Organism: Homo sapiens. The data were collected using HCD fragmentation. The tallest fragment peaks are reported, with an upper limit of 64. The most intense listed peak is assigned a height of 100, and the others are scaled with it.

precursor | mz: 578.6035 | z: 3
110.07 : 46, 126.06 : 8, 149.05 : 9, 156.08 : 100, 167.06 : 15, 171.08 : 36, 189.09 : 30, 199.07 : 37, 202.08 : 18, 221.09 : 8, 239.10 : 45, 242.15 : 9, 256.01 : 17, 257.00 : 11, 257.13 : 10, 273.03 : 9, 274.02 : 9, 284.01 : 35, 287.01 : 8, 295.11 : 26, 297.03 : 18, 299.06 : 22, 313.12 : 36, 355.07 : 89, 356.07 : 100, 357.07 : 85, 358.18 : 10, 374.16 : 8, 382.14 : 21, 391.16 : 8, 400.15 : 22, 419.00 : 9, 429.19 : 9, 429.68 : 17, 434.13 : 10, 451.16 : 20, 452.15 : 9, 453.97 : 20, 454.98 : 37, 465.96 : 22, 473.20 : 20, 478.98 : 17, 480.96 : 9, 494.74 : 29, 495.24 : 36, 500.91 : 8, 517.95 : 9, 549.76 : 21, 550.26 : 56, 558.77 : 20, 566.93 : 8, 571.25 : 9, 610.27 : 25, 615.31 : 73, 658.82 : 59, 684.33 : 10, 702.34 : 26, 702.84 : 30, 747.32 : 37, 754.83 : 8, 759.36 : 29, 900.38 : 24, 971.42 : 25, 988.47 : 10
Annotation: y1 at 156.08, y10(2+) at 615.31, y11(2+) at 658.82, y9-NH3(2+) at 550.26, imm(H) at 110.07, b2-H2O at 199.07, y6 at 747.32, b3-H2O at 313.12, y12(2+) iso1 at 702.84, a2 at 189.09, y13(2+) at 759.36, y8(2+) at 494.74, y12(2+) at 702.34, y5 at 610.27, b4-H2O at 400.15, y9-H2O(2+) at 549.76, y9(2+) at 558.77, y4 at 473.20, internal SN at 202.08, y7-NH3(2+) at 429.68, y2 at 257.13, y8 at 988.47, y3 at 358.18, internal LQ at 242.15, y7-H2O(2+) at 429.19, y6(2+) at 374.16
Top candidate: ESNSSLQLQHHDTTH - near certain
PTMs: none
Precursor error: +7.0 ppm
Intensity explained: 47%
Bonds covered: 12 of 14
Measured neutral mass: 1732.789 Da
Order not fixed by the main ion series: E1-S2, L8-Q9